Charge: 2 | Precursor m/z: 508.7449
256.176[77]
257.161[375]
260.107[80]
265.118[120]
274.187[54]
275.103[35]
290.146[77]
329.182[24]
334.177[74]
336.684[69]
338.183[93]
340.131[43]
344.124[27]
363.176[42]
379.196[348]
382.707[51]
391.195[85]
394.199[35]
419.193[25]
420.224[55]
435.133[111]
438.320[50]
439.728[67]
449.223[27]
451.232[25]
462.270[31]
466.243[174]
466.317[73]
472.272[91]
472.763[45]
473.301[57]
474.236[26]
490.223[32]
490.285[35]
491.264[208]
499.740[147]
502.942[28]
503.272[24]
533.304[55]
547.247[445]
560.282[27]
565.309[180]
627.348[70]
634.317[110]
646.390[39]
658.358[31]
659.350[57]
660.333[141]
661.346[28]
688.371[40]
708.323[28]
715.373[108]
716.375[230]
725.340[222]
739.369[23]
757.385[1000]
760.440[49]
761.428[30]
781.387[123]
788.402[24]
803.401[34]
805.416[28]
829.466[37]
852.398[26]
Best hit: QMPIGAEDR, probability 99%
PTMs: none | Formula: C41H69N13O15S | Theoretical neutral mass: 1015.4757 Da | Explained intensity: 40% | Backbone bonds with an ion: 6 of 8 | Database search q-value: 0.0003 | Precursor neutral mass: 1015.475 Da | Peptide ends: one end was not made by the enzyme | Order not fixed by the main ion series: Q1-M2, D8-R9
Peaks accounted for: {"260.11": "b2", "265.12": "y5-H2O++", "290.15": "y2", "340.13": "b3-NH3", "379.20": "y7++", "419.19": "y3", "490.22": "y4", "499.74": "p-H2O++", "547.25": "y5", "660.33": "y6", "739.37": "y7-H2O", "757.39": "y7"}

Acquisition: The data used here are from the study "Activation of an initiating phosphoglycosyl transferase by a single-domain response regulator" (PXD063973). In terms of species, the sample is from Myxococcus xanthus DK 1622. Conditions of this sample: strain: DK1622 background; material: cells. Cleaved with trypsin. Instrument = Orbitrap Exploris 480; fragmentation = HCD.